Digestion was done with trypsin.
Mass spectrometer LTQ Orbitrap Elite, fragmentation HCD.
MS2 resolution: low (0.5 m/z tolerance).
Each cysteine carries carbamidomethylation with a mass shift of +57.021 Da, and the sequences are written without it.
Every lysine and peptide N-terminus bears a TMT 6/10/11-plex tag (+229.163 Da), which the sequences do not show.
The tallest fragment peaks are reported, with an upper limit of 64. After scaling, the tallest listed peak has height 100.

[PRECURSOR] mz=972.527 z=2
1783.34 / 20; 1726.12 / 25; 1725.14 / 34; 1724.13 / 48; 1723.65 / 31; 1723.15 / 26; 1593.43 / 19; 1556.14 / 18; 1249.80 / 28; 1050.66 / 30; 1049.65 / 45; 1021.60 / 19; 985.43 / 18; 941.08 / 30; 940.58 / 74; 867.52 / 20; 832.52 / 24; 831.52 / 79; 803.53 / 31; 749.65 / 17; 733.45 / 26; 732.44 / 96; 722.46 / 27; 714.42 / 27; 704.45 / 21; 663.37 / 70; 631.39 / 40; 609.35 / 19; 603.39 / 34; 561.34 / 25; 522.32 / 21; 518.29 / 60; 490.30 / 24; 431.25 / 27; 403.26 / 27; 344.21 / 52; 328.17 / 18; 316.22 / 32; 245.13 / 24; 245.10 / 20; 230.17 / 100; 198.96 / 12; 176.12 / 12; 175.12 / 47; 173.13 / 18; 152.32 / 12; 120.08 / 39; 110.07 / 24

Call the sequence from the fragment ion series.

With m/z 972.527 and charge 2+, the precursor has a neutral mass of 1943.039 Da.

From the C-terminus, the y series, with water plus one proton (19.018) as its origin:
y1 175.12: +156.10 = R
y 522.32: +347.20 = a gap (residues unknown)
y 609.35: +87.03 = S
y 722.46: +113.11 = L/I
Subtracting the last y ion from MH+: 1221.59 = a gap (residues unknown)

b series, reading in from the N-terminus, initial value a proton (1.007):
b1 344.21: +343.20 = N with the terminal +229.16
b2 431.25: +87.04 = S
b3 518.29: +87.04 = S
b4 631.39: +113.10 = L/I
b5 732.44: +101.05 = T
b6 831.52: +99.08 = V

Across the two ladders, b 831.52 to the complement of y 722.46: 391.07 = a gap (residues unknown)

Partial sequence: NSSLTV<gap 391.07>LS<gap 347.20>R. Each L may be isoleucine.

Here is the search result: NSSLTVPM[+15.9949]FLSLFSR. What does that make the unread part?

PM[+15.9949]F accounts for the 391.07 gap (calc. 391.157).
LFS accounts for the 347.20 gap (calc. 347.185).
Peptide mass: 1943.039 Da (calculated).

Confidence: high
Annotation: 175.12 y1; 522.32 y4; 609.35 y5; 722.46 y6; 344.21 b1; 431.25 b2; 518.29 b3; 631.39 b4; 732.44 b5; 831.52 b6; 245.13 y2-NH3; 714.42 b5-H2O; 316.22 a1; 403.26 a2; 490.30 a3; 603.39 a4; 803.53 a6; 704.45 a5 or y6-H2O; 120.08 imm. F; 733.45 b5 13C; 832.52 b6 13C